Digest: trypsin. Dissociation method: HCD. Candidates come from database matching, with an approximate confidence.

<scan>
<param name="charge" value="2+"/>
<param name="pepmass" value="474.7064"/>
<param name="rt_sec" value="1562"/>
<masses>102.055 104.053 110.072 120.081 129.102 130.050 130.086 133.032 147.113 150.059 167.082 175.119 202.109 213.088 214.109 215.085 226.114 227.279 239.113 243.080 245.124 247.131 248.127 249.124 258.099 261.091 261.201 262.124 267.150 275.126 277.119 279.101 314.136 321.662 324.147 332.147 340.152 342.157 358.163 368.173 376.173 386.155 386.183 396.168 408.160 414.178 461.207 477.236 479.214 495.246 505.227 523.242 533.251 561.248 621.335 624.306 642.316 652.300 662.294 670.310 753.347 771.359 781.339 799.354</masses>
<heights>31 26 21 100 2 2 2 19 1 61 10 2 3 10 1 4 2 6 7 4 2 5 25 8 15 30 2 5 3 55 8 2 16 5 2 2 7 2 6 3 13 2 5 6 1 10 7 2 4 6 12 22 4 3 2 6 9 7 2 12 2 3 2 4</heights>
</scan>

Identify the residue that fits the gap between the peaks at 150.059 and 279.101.
Here the gap is 129.042, a match for glutamate (E) with its residue mass of 129.043.

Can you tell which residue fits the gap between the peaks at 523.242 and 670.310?
The spacing of 147.068 matches phenylalanine (F), whose residue mass is 147.068.

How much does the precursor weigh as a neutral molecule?
A neutral mass of 947.398 Da follows from (m/z − 1.00728) × 2.

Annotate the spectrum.
150.059 y1 +M, 279.101 y2 +E, 275.126 b2 +HH, 376.173 b3 +T, 523.242 b4 +F, 262.124 b4++, 670.310 b5 +F, 799.354 b6 +E, 261.091 y2-H2O, 408.160 y3-H2O, 358.163 b3-H2O, 505.227 b4-H2O, 652.300 b5-H2O, 781.339 b6-H2O, 247.131 a2, 495.246 a4, 642.316 a5, 771.359 a6, 239.113 internal HT, 249.124 internal TF, 277.119 internal FE, 368.173 internal HTF-H2O, 386.183 internal HTF, 533.251 internal HTFF, 102.055 imm. E, 104.053 imm. M, 110.072 imm. H, 120.081 imm. F

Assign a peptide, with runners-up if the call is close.
HHTFFEM
Assignment confidence: 0.95
Other candidates: nothing close

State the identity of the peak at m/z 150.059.
You are looking at y1 at m/z 150.059, which corresponds to the last residue (M), charge 1+.

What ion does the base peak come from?
m/z 120.081 is labelled imm. F, which refers to the immonium ion of phenylalanine.

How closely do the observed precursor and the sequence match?
Against the calculated m/z of 474.7053, the error is +2.4 ppm.

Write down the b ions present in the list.
b2, b3, b4, b5 and b6.